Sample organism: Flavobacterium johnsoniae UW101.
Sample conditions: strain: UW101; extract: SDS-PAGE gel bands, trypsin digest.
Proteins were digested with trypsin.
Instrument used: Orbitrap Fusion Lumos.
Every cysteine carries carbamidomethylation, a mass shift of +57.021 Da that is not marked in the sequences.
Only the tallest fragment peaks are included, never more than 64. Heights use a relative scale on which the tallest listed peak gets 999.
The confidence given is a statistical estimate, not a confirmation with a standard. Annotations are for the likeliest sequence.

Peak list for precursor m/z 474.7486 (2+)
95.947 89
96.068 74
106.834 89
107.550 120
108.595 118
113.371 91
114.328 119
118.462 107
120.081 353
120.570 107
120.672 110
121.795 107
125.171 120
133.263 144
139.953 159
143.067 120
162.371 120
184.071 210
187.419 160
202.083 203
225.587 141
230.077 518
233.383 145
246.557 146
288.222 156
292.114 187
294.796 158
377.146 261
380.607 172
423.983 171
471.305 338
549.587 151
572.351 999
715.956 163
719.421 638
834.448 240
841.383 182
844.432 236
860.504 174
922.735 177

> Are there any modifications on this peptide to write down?
None to report.

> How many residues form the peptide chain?
It contains 8 residues.

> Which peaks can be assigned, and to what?
471.305 (y4), 572.351 (y5), 719.421 (y6), 834.448 (y7), 230.077 (b2), 377.146 (b3), 202.083 (a2), 120.081 (immonium F)

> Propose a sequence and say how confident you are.
NDFTARPK
Confidence in the match: very strong

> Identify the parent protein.
Leucine-rich repeat-containing protein, typical subtype (Fjoh_3247, A5FEV4), residues 256 to 263.

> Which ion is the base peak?
The ion y5 gives the peak at m/z 572.351; it corresponds to the last 5 residues (TARPK), charge 1+.

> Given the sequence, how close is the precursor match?
Against the calculated m/z of 474.7485, the error is +0.2 ppm.